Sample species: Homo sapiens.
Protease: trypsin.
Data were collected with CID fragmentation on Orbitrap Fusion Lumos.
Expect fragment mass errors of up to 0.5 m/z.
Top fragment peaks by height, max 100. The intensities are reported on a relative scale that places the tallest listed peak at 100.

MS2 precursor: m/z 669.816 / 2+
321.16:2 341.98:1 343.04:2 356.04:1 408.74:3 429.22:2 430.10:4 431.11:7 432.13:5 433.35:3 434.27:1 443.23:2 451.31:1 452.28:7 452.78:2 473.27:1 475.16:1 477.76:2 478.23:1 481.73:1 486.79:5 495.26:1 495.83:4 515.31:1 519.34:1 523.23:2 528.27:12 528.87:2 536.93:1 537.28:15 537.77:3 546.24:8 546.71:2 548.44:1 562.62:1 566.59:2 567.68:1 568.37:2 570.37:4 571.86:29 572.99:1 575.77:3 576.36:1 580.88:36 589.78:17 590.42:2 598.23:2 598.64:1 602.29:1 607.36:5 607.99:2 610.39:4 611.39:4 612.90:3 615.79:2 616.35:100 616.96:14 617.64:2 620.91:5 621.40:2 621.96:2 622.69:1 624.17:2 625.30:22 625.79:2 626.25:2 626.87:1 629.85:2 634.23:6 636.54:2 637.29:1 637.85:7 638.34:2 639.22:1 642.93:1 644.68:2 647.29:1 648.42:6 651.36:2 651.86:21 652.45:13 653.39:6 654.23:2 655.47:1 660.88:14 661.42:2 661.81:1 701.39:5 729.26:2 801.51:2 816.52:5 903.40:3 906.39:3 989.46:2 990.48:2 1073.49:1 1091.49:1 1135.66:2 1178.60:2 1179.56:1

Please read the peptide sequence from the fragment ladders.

The precursor, m/z 669.816 with charge state 2+, has neutral mass 1337.617 Da.

From a start of water plus a proton (19.018), the y ions read from the C-terminal end:
y? 523.23: +504.21 = residues not identified by this step
y? 638.34: +115.11 = D
y? 906.39: +268.05 = possibly H + M
From the final y ion to the whole peptide (MH+): 432.23 = Q with the terminal +304.21

b ions: N-terminus first, starting mass one proton (1.007):
b2 570.37: +569.36 = possibly H + Q, after taking off the terminal +304.21
b3 701.39: +131.02 = M
b4 816.52: +115.13 = D
b5 903.40: +86.88 = S
b6 990.48: +87.08 = S
Delta (MH+ - H2O - last b): 330.13 = residues not identified by this step

b 570.37 plus y 906.39 differs from the neutral mass plus two protons by 137.13 = H

Reading, N- to C-terminus: (tmtpro)-QHMDSS[gap 330.13] (unresolved stretches are given as masses).

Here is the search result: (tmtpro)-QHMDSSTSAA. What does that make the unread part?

TSAA weighs 330.154, for the gap of 330.13.
The peptide's calculated mass is 1337.621 Da.

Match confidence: 0.99
Assigned peaks:
- b9-H2O^2, 616.35
- b8-H2O^2, 580.88
- b9^2, 625.30
- b8^2, 589.78
- b7-H2O^2, 537.28
- precursor-H2O^2, 660.88
- b7^2, 546.24
- b4, 816.52
- b3, 701.39
- b2, 570.37
- b5, 903.40
- y9, 906.39
- y6, 523.23
- b6, 990.48
- y7, 638.34
- y7 isotope, 639.22